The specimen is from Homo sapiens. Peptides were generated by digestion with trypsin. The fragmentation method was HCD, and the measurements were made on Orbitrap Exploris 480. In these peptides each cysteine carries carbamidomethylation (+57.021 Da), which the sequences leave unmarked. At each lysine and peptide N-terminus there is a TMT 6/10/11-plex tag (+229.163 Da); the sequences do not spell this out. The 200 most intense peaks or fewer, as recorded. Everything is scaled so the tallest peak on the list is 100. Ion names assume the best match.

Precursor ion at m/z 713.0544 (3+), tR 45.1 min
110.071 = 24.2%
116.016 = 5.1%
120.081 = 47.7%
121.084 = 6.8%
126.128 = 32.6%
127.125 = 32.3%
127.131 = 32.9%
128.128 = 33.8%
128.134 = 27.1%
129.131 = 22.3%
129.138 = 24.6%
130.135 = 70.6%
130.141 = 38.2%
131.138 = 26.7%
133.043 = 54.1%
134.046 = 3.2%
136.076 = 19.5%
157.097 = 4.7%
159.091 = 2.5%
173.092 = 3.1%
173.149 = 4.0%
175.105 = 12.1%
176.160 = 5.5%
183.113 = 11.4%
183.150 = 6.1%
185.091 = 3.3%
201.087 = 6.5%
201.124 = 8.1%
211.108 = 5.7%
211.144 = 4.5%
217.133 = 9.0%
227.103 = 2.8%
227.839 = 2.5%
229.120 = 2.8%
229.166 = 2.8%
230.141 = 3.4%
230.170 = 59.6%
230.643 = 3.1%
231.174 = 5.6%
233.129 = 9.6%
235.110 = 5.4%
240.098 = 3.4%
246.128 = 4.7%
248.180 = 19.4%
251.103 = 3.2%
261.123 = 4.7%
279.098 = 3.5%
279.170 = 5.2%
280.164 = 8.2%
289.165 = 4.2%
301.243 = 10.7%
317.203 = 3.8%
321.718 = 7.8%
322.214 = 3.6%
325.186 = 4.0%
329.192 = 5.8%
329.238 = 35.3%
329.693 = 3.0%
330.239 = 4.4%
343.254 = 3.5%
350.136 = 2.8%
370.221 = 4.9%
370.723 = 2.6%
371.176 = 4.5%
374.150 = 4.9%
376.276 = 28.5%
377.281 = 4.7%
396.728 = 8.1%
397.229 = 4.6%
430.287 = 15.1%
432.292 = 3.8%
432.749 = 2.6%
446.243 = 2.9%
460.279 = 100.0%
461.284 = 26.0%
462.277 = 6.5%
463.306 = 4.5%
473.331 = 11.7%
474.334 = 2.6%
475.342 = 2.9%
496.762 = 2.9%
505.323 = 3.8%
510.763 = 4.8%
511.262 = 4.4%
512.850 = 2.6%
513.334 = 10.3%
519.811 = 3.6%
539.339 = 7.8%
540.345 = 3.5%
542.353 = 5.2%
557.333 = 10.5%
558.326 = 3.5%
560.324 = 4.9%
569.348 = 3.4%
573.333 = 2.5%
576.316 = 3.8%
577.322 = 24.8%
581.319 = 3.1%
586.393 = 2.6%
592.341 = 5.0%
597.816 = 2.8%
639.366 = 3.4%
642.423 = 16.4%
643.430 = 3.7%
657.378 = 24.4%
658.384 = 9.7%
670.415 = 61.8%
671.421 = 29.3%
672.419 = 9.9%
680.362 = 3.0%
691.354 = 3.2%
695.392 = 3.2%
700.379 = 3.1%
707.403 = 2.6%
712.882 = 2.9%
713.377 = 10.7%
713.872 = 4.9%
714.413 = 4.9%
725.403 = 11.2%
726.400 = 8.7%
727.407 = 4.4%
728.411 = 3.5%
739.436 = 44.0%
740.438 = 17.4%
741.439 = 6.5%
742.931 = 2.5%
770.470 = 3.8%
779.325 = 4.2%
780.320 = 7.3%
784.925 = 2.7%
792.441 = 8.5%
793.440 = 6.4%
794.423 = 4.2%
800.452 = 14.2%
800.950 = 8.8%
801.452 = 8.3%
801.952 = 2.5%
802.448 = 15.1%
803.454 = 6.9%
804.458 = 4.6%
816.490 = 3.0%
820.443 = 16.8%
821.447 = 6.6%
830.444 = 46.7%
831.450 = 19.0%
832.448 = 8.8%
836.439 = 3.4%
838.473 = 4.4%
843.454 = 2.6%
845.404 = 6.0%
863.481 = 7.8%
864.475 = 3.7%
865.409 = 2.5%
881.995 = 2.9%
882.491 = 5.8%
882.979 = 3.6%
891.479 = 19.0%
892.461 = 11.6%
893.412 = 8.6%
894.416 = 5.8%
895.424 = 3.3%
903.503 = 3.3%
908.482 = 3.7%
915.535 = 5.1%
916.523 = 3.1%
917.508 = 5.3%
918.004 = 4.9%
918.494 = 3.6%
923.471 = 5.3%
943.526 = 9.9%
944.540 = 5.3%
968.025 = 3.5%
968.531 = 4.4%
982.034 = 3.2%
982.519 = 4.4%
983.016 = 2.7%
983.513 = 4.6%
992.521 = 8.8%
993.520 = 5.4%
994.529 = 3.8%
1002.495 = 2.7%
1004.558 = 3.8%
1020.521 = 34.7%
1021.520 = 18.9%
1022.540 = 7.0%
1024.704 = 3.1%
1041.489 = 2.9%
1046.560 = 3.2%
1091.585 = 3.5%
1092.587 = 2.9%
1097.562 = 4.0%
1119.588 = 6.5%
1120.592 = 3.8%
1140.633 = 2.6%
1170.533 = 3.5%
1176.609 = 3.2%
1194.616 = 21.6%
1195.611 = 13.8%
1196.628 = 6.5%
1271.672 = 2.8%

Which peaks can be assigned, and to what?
{"175.105": "y(2) +VG", "1097.562": "y(8)", "1194.616": "y(9) +P", "597.816": "y(9)^2", "329.238": "b(1) +V", "460.279": "b(2) +M", "557.333": "b(3) +P", "670.415": "b(4) +I", "830.444": "b(5) +C", "943.526": "b(6) +L", "742.931": "b(9)^2 +PSK", "800.452": "b(10)^2 +D", "917.508": "b(12)^2 +YA", "157.097": "y(2)-18", "992.521": "y(7)-18", "496.762": "y(7)-18^2", "1176.609": "y(9)-18", "1022.540": "b(14)-18^2", "301.243": "a(1)", "642.423": "a(4)", "802.448": "a(5)", "915.535": "a(6)", "350.136": "int(DYA)", "371.176": "int(PIC)", "542.353": "int(PSK)", "560.324": "int(SKD)", "657.378": "int(PSKD)", "820.443": "int(PSKDY)", "891.479": "int(PSKDYA)", "133.043": "Imm-C(cam)", "136.076": "Imm-Y", "230.170": "intact tag", "126.128": "reporter ion", "127.125": "reporter ion", "127.131": "reporter ion", "128.128": "reporter ion", "128.134": "reporter ion", "129.131": "reporter ion", "129.138": "reporter ion", "130.135": "reporter ion", "130.141": "reporter ion", "131.138": "reporter ion", "134.046": "Imm-C(cam) iso1", "231.174": "intact tag iso1", "330.239": "b(1) iso1", "461.284": "b(2) iso1", "643.430": "a(4) iso1", "658.384": "int(PSKD) iso1", "671.421": "b(4) iso1", "672.419": "b(4) iso2", "800.950": "b(10)^2 iso1", "801.452": "b(10)^2 iso2", "801.952": "b(10)^2 iso3", "803.454": "a(5) iso1", "804.458": "a(5) iso2", "821.447": "int(PSKDY) iso1", "831.450": "b(5) iso1", "832.448": "b(5) iso2", "918.004": "b(12)^2 iso1", "993.520": "y(7)-18 iso1", "994.529": "y(7)-18 iso2", "1195.611": "y(9) iso1"}

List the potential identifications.
VMPICLPSKDYAEVG
Match confidence: 99%